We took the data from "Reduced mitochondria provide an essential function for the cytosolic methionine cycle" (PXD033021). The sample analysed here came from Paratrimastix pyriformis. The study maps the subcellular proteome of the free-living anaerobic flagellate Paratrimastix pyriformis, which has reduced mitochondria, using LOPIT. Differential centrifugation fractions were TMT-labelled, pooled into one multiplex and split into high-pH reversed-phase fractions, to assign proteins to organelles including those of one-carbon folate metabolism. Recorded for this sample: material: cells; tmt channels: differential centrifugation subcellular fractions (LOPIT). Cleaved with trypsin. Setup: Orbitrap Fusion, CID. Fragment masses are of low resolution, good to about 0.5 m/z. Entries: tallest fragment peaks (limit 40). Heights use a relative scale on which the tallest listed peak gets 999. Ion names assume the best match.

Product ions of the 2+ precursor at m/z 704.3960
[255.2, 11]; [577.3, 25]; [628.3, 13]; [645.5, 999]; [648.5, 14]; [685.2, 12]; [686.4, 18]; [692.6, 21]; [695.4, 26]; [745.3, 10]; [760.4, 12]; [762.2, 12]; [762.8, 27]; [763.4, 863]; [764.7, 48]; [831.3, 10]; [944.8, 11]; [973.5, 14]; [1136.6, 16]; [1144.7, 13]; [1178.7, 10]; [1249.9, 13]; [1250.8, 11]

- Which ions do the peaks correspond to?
    645.5 y5
  577.3 b3
  763.4 b5
  973.5 b7
  1136.6 b8
  695.4 precursor-H2O^2

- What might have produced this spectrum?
  (tmt)-SFLADPLYPR [0.99]

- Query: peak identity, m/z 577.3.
  m/z 577.3 is identified as b3, representing the first 3 residues (SFL), charge 1+.

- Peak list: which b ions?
  b3, b5, b7 and b8.

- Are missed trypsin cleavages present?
  Count: 0.